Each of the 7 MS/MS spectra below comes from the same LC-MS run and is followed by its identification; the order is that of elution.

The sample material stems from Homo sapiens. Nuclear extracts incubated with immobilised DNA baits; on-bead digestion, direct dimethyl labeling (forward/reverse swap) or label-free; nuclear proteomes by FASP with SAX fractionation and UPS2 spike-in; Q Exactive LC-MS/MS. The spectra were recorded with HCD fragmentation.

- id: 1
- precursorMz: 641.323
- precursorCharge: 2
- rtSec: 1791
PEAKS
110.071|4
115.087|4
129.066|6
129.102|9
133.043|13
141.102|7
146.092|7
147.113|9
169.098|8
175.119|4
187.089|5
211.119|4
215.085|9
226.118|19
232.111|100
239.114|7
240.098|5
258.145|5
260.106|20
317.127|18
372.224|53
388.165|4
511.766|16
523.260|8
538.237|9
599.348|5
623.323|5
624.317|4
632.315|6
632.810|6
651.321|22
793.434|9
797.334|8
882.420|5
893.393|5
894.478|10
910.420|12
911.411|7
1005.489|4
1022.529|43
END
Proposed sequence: C(+57.02)VGATGHNIPQK [confident, 99%]
PTMs: carbamidomethylation on C1 | Monoisotopic mass: 1280.6296 Da | Cleavages seen: 8 of 11 | Source protein: Integrin alpha-IIb (ITGA2B, P08514) | Observed mass: 1280.631 Da
Fragment matches: 110.071 immonium H | 129.066 int GA | 129.102 y1-H2O | 133.043 a1 | 147.113 y1 | 226.118 int PQ | 232.111 a2 | 258.145 y2-NH3 | 260.106 b2 | 317.127 b3 | 372.224 y3 | 388.165 b4 | 599.348 y5 | 632.315 precursor-H2O^2 | 632.810 precursor-NH3^2 | 793.434 y7 | 797.334 b8 | 882.420 a9 | 893.393 b9-NH3 | 894.478 y8 | 910.420 b9 | 1022.529 y10

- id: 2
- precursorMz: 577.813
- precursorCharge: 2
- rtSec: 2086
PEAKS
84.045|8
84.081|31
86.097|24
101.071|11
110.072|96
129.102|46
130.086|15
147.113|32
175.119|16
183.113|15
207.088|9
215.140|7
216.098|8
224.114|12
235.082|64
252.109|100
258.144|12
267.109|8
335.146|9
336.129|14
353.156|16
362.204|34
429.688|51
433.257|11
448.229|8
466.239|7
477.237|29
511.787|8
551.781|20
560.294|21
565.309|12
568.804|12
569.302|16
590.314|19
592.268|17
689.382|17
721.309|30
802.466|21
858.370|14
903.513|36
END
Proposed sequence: NHTLVLDSQK [confident, 99%]
PTMs: none | Monoisotopic mass: 1153.6091 Da | Cleavages seen: 6 of 9 | Source protein: Protein RCC2 (RCC2, Q9P258) | Observed mass: 1153.611 Da
Fragment matches: 84.045 immonium Q-NH3 | 84.081 immonium K-NH3 | 86.097 immonium L/I | 101.071 immonium Q | 110.072 immonium H | 129.102 y1-H2O | 130.086 y1-NH3 | 147.113 y1 | 215.140 int TL | 216.098 int SQ | 224.114 a2 | 235.082 b2-NH3 | 252.109 b2 | 258.144 y2-NH3 | 335.146 b3-H2O | 336.129 b3-NH3 | 353.156 b3 | 362.204 y3 | 448.229 b4-H2O | 466.239 b4 | 511.787 y9-H2O^2 | 565.309 b5 | 568.804 precursor-H2O^2 | 569.302 precursor-NH3^2 | 590.314 y5 | 689.382 y6 | 802.466 y7 | 903.513 y8

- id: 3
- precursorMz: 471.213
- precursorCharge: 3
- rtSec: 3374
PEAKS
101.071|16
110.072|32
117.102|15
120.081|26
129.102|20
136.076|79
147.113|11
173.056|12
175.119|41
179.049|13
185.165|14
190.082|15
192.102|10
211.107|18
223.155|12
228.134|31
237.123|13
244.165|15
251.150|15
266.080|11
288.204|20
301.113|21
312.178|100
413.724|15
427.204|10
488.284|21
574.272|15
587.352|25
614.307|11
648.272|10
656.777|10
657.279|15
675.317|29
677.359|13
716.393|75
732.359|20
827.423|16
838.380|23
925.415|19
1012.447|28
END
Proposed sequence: VN(+0.98)GQSSYTFDHR [fairly confident, 95%]
PTMs: deamidation on N2 | Monoisotopic mass: 1410.6164 Da | Cleavages seen: 9 of 11 | Source protein: Galectin-10 (CLC, Q05315) | Observed mass: 1410.617 Da
Fragment matches: 101.071 immonium Q | 110.072 immonium H | 120.081 immonium F | 136.076 immonium Y | 173.056 int N(+0.98)G | 175.119 y1 | 301.113 int N(+0.98)GQ | 312.178 y2 | 427.204 y3 | 574.272 y4 | 648.272 y11-NH3^2 | 656.777 y11^2 | 657.279 y11^2 13C | 675.317 y5 | 838.380 y6 | 925.415 y7 | 1012.447 y8

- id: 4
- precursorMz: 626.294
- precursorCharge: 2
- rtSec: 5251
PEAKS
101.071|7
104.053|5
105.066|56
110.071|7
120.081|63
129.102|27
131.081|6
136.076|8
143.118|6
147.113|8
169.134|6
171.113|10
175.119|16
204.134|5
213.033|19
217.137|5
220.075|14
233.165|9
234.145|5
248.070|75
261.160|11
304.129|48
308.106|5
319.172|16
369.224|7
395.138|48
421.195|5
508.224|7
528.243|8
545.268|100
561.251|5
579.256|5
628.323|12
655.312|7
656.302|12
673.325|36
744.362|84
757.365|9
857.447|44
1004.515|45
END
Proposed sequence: SC(+57.02)FLAQPESGR [confident, 99%]
PTMs: carbamidomethylation on C2 | Monoisotopic mass: 1250.5714 Da | Cleavages seen: 7 of 10 | Source protein: Integrin alpha-IIb (ITGA2B, P08514) | Observed mass: 1250.573 Da
Fragment matches: 101.071 immonium Q | 120.081 immonium F | 175.119 y1 | 220.075 a2 | 233.165 int FL-CO | 248.070 b2 | 261.160 int FL | 308.106 int C(+57.02)F | 319.172 y3 | 395.138 b3 | 508.224 b4 | 528.243 y5-NH3 | 545.268 y5 | 561.251 b5-H2O | 579.256 b5 | 655.312 y6-H2O | 656.302 y6-NH3 | 673.325 y6 | 744.362 y7 | 857.447 y8 | 1004.515 y9

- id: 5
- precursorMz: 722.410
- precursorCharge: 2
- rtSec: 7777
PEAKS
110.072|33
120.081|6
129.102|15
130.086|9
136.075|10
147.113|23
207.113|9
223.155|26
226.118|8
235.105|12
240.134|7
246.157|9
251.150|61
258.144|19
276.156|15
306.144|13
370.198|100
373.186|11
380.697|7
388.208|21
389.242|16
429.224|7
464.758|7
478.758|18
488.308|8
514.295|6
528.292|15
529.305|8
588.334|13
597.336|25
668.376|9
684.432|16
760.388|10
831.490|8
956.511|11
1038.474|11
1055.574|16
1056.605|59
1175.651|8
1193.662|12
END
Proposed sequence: HLHPQFPVVIEK [confident, 99%]
PTMs: none | Monoisotopic mass: 1442.8034 Da | Cleavages seen: 9 of 11 | Source protein: Latent-transforming growth factor beta-binding protein 1 (LTBP1, Q14766) | Observed mass: 1442.805 Da
Fragment matches: 110.072 immonium H | 120.081 immonium F | 129.102 y1-H2O | 130.086 y1-NH3 | 147.113 y1 | 223.155 a2 | 226.118 int PQ | 251.150 b2 | 258.144 y2-H2O | 276.156 y2 | 370.198 b3-H2O | 373.186 int PQF | 380.697 b6^2 | 388.208 b3 | 389.242 y3 | 429.224 b7^2 | 478.758 b8^2 | 488.308 y4 | 528.292 b9^2 | 588.334 y10-H2O^2 | 597.336 y10^2 | 668.376 int PQFPVV | 684.432 y6 | 760.388 b6 | 831.490 y7 | 956.511 b8 | 1055.574 b9 | 1056.605 y9 | 1175.651 y10-H2O | 1193.662 y10

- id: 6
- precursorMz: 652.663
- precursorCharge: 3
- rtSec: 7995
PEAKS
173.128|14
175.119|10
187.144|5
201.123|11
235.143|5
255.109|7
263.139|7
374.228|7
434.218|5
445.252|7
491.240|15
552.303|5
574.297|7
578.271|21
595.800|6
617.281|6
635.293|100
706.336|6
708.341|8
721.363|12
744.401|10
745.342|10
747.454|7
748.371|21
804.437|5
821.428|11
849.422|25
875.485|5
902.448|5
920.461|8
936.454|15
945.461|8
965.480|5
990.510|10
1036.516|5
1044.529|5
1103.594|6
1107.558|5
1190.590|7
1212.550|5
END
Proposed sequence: GQGSGHLAIGSAATLGSGGMAR [confident, 99%]
PTMs: none | Monoisotopic mass: 1954.9643 Da | Cleavages seen: 11 of 21 | Source protein: Arf-GAP with coiled-coil, ANK repeat and PH domain-containing protein 1 (ACAP1, Q15027) | Observed mass: 1954.967 Da
Fragment matches: 175.119 y1 | 434.218 y4 | 491.240 y5 | 578.271 y6 | 595.800 b14-H2O^2 | 617.281 y7-H2O | 635.293 y7 | 708.341 b8 | 748.371 y8 | 821.428 b9 | 849.422 y9 | 902.448 y10-H2O | 920.461 y10 | 965.480 b11 | 1036.516 b12 | 1107.558 b13 | 1190.590 b14-H2O

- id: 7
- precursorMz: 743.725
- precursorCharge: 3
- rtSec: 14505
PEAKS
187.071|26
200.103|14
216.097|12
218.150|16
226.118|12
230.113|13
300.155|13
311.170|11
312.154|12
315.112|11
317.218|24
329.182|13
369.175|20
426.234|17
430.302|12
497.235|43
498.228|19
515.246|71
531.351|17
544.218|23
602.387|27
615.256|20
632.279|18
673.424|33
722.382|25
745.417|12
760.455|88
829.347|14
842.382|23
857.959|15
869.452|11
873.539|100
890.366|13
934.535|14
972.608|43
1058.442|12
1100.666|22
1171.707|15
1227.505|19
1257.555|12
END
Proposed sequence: QSLGEPGC(+57.02)TQAQVLSAATIVAK [confident, 99%]
PTMs: carbamidomethylation on C8 | Monoisotopic mass: 2228.1471 Da | Cleavages seen: 15 of 21 | Source protein: Talin-1 (TLN1, Q9Y490) | Observed mass: 2228.153 Da
Fragment matches: 187.071 int GE | 200.103 int QA | 216.097 b2 | 218.150 y2 | 230.113 int TQ | 300.155 int LGE | 311.170 b3-H2O | 312.154 b3-NH3 | 315.112 int PGC(+57.02) | 317.218 y3 | 329.182 b3 | 369.175 b4-NH3 | 430.302 y4 | 497.235 b5-H2O | 515.246 b5 | 531.351 y5 | 544.218 int PGC(+57.02)TQ | 602.387 y6 | 615.256 int PGC(+57.02)TQA | 673.424 y7 | 760.455 y8 | 829.347 b8 | 857.959 y17^2 | 873.539 y9 | 972.608 y10 | 1100.666 y11 | 1171.707 y12 | 1257.555 b12